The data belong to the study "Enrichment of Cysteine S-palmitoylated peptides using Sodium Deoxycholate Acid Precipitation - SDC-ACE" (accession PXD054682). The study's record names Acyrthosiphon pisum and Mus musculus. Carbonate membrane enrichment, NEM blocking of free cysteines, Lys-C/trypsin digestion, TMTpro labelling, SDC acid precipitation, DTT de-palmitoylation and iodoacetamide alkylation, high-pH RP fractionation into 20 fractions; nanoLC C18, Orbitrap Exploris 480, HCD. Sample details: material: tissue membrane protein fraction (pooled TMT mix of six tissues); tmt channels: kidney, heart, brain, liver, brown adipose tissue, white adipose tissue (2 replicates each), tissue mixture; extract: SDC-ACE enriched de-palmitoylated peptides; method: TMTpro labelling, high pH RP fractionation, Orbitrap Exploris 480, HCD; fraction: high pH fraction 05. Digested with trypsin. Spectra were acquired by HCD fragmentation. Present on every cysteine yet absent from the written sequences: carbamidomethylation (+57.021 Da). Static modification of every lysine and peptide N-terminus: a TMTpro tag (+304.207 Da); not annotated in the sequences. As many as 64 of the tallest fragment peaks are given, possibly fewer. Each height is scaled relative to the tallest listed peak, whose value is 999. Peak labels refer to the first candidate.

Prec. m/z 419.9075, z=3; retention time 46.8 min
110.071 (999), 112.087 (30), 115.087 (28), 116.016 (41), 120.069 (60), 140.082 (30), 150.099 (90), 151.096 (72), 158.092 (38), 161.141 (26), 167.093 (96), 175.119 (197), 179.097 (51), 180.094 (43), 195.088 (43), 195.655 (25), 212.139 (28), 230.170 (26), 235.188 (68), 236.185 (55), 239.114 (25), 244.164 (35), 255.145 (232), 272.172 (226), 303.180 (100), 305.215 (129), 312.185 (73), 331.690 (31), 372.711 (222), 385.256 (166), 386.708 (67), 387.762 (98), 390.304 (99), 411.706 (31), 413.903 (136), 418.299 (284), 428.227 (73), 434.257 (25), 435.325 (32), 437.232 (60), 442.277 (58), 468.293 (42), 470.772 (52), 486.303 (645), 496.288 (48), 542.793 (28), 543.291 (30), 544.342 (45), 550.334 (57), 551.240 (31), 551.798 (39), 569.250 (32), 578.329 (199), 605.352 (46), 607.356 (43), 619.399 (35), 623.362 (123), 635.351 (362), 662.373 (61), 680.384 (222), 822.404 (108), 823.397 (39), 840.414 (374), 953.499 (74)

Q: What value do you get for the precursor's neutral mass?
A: Take the m/z, subtract 1.00728, multiply what remains by 3, and you get 1256.701 Da.

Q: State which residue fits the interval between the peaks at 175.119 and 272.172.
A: The spacing of 97.053 matches proline (P), whose residue mass is 97.053.

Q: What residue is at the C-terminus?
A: R (arginine).

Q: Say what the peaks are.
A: y1 +R 175.119, y2 +P 272.172, y3 +L 385.256, y4 +T 486.303, y5 +H 623.362, y5^2+ 312.185, y6 +G 680.384, y7 +C 840.414, b1 +L 418.299, b2 +C 578.329, b3 +G 635.351, b4^2+ +H 386.708, b5^2+ +T 437.232, y1-NH3 158.092, y2-NH3 255.145, y4-H2O 468.293, y5-H2O 605.352, y5-H2O^2+ 303.180, y6-H2O 662.373, y6-H2O^2+ 331.690, y7-H2O 822.404, y7-H2O^2+ 411.706, b5-H2O^2+ 428.227, a1 390.304, a2 550.334, a3 607.356, prec-H2O^3+ 413.903, GH-CO internal 167.093, GH internal 195.088, HT internal 239.114, imm(H) 110.071, imm(R-NH3) 112.087, cleaved tag 305.215

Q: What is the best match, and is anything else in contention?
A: {"LCGHTLPR": "near certain, 99%"}